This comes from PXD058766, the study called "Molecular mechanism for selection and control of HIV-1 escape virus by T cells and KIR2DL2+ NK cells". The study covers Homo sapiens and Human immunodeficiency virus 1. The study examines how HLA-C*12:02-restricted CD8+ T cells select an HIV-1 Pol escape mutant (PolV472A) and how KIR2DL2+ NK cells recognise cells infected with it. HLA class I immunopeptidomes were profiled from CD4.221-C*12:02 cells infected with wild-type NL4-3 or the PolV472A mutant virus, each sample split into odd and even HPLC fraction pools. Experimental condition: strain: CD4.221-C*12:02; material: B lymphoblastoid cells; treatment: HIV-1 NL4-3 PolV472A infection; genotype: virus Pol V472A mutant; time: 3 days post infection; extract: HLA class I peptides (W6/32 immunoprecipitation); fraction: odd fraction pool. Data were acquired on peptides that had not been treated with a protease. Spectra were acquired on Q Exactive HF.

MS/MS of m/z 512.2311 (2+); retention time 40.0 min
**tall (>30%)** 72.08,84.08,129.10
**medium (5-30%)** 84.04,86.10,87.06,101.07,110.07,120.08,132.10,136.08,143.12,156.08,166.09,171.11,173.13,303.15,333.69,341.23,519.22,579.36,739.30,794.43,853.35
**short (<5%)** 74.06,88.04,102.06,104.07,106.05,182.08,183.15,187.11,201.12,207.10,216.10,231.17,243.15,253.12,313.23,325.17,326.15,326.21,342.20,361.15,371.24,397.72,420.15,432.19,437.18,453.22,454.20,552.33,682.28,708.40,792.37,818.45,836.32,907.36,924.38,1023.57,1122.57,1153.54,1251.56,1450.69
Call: VANGYSEHF
Confidence: 0.99
Modified residues: none; Formula: C46H62N12O15; Calculated mass: 1022.4458 Da; Mass error: +1.8 ppm; Intensity explained: 51%; Bonds covered: 8 of 8; Order taken from the database: none
Annotation:
72.08	imm. V
84.04	imm. E-H2O
87.06	imm. N
102.06	imm. E
110.07	imm. H
120.08	imm. F
136.08	imm. Y
143.12	a2+
166.09	y1+
171.11	b2+
303.15	y2+
361.15	y6-H2O++
432.19	y3+
519.22	y4+
682.28	y5+
739.30	y6+
836.32	y7-NH3+
853.35	y7+
907.36	y8-NH3+
924.38	y8+